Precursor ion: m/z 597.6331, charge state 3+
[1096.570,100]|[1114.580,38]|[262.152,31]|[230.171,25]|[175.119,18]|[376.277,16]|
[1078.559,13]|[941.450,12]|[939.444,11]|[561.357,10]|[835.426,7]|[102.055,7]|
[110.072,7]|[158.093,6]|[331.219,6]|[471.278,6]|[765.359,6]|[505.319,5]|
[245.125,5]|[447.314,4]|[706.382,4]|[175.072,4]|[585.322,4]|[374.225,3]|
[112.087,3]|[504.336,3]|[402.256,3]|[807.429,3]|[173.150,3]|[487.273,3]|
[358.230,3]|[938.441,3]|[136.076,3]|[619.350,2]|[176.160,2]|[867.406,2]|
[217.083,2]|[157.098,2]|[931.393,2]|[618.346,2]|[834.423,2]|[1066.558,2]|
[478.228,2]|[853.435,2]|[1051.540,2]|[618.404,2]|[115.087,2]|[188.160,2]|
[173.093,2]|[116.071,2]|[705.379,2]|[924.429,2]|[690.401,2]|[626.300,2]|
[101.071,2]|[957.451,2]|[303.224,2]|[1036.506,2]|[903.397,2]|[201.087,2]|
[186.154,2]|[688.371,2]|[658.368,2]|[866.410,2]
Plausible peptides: {"DSSGNLHGYVAEGGAK[TMT6plex]": 0.85}
PTMs: a TMT 6/10/11-plex tag on K16 | Monoisotopic mass: 1789.8798 Da | Matched intensity: 20% | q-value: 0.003 | Protein match: Aldehyde dehydrogenase family 16 member A1 (ALDH16A1, Q8IZ83) | Position in protein: 549-564 | Observed mass: 1789.877 Da
Peak identities:
m/z 230.171: cleaved tag
m/z 376.277: y1
m/z 561.357: y4
m/z 102.055: immonium E
m/z 110.072: immonium H
m/z 447.314: y2
m/z 175.072: a2
m/z 504.336: y3
m/z 136.076: immonium Y
m/z 931.393: b9
m/z 690.401: y5
m/z 903.397: a9

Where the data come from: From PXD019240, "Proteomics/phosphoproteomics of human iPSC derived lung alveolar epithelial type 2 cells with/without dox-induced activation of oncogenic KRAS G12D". The sample under study is from Homo sapiens. Recorded for this sample: strain: iPSC line with NKX2-1 GFP and SFTPC tdTomato reporters; material: iPSC-derived alveolar epithelial type 2 cells; genotype: doxycycline-inducible KRAS G12D in AAVS1; extract: whole proteome; tmt mix: doxycycline vs vehicle. Protein digestion was performed with trypsin. These spectra were measured on Q Exactive HF-X. The software merged each recognised isotope cluster into one peak at charge 1.